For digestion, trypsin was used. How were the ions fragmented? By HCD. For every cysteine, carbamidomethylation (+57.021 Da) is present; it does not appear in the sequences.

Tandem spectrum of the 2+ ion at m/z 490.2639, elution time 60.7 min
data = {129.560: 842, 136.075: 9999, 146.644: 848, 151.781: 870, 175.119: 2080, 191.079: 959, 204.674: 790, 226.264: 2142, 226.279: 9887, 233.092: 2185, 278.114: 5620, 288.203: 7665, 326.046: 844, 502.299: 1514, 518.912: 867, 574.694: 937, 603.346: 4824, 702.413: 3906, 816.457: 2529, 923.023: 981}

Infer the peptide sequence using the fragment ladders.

Precursor at m/z 490.2639 and 2+, hence neutral mass 978.513 Da.

We read the y series from the C-terminus, starting from water plus a proton (19.018):
y1 175.119: +156.101 = R
y2 288.203: +113.084 = L/I
y4 502.299: +214.096 = maybe D + V; order not shown
y5 603.346: +101.047 = T
y6 702.413: +99.067 = V
y7 816.457: +114.044 = N
Subtract the last y ion from the whole peptide (MH+): 163.06 = Y

Putting the steps together: YNVT{214.096}LR. This is not a full sequence. Leu and Ile weigh the same, so both are written L.

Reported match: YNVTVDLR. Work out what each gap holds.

214.096 Da is VD, whose residues add up to 214.095.
Its calculated mass is 978.513 Da, and the precursor gives 978.513.

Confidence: very high
Peak assignments: 136.075 Y immonium, 175.119 y1, 278.114 b2, 288.203 y2, 502.299 y4, 603.346 y5, 702.413 y6, 816.457 y7